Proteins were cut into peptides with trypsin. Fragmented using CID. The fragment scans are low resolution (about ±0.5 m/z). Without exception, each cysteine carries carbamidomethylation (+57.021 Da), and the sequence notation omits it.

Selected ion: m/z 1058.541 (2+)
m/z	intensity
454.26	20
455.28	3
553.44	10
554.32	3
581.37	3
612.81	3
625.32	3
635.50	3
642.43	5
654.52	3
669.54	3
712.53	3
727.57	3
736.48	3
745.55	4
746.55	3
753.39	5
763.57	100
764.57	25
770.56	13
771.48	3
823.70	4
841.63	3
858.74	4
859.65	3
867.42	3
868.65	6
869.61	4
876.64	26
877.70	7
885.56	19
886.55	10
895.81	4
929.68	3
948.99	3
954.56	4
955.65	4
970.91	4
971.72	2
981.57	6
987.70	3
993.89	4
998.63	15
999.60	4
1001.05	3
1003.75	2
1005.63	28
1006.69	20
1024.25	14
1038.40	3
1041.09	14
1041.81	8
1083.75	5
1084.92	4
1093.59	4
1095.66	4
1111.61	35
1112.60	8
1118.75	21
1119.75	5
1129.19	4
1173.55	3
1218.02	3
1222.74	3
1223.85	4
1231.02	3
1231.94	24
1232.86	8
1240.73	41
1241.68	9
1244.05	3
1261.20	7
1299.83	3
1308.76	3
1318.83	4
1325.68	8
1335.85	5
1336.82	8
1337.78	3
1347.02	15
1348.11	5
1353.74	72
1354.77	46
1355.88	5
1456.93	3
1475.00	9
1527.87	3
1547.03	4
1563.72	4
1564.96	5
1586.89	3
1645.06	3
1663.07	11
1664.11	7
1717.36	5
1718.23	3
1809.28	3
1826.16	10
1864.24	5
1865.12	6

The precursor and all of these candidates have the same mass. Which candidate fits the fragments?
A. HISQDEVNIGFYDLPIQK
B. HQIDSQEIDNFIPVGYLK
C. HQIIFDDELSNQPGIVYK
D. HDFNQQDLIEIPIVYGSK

D, namely HDFNQQDLIEIPIVYGSK. Matched ions (b and y): 5 for A, 2 for B, 5 for C and 22 for D.

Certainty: 99%
Peak labels: y_4 454.26, y_4 iso1 455.28, y_5 553.44, y_5 iso1 554.32, b_5-NH3 625.32, b_5 642.43, y_7-H2O 745.55, b_6-NH3 753.39, y_7 763.57, y_7 iso1 764.57, b_6 770.56, b_6 iso1 771.48, y_8-H2O 858.74, b_7-H2O 867.42, y_8 876.64, y_8 iso1 877.70, b_7 885.56, b_7 iso1 886.55, b_8-NH3 981.57, y_9-H2O 987.70, b_8 998.63, b_8 iso1 999.60, y_9 1005.63, y_9 iso1 1006.69, b_9-H2O 1093.59, b_9 1111.61, b_9 iso1 1112.60, y_10 1118.75, y_10 iso1 1119.75, b_10-H2O 1222.74, y_11 1231.94, y_11 iso1 1232.86, b_10 1240.73, b_10 iso1 1241.68, b_11-H2O 1335.85, b_11-NH3 1336.82, b_11-NH3 iso1 1337.78, y_12 1347.02, y_12 iso1 1348.11, b_11 1353.74, b_11 iso1 1354.77, y_13-H2O 1456.93, y_13 1475.00, b_13-NH3 1547.03, b_14-H2O 1645.06, b_14 1663.07, b_14 iso1 1664.11, b_15 1826.16, y_16 1864.24